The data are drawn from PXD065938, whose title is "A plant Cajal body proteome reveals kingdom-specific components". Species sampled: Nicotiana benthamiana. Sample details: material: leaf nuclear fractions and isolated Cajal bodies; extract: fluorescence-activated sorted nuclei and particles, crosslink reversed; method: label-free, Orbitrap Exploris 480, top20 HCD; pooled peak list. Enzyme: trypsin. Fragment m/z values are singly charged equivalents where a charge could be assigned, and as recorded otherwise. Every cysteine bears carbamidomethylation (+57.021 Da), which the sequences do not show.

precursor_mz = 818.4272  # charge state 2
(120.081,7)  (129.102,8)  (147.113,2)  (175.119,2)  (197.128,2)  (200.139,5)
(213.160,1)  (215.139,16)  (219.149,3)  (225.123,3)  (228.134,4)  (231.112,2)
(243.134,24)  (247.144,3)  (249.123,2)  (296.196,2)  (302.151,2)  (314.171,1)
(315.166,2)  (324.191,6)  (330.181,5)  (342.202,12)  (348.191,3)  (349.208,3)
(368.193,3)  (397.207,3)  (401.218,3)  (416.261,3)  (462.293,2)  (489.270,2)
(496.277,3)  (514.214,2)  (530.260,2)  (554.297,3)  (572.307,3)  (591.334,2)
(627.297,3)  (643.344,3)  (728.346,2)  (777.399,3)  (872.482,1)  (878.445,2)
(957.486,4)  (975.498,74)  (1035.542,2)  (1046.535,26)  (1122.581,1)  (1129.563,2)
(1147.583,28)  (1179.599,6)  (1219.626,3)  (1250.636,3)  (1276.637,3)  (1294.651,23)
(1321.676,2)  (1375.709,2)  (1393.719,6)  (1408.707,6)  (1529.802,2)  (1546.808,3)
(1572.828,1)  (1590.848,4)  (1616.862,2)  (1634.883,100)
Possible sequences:
1. EIVFTAPTGEEITTK (confidence 99%)
Mods: none
Elemental formula: C73H118N16O26
Theoretical neutral mass: 1634.8403 Da
Intensity explained: 62%
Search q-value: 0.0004
Neutral mass: 1634.840 Da
Fragment annotation: 147.113 [y1]; 349.208 [y3]; 462.293 [y4]; 591.334 [y5]; 777.399 [y7]; 878.445 [y8]; 975.498 [y9]; 1046.535 [y10]; 1147.583 [y11]; 1294.651 [y12]; 1393.719 [y13]; 243.134 [b2]; 342.202 [b3]; 489.270 [b4]; 129.102 [y1-H2O]; 957.486 [y9-H2O]; 1129.563 [y11-H2O]; 1276.637 [y12-H2O]; 1375.709 [y13-H2O]; 225.123 [b2-H2O]; 324.191 [b3-H2O]; 572.307 [b5-H2O]; 643.344 [b6-H2O]; 215.139 [a2]; 213.160 [internal IV]; 219.149 [internal VF-CO]; 231.112 [internal FT-H2O]; 247.144 [internal VF]; 249.123 [internal FT]; 330.181 [internal VFT-H2O]; 348.191 [internal VFT]; 514.214 [internal PTGEE]; 627.297 [internal PTGEEI]; 120.081 [F immonium]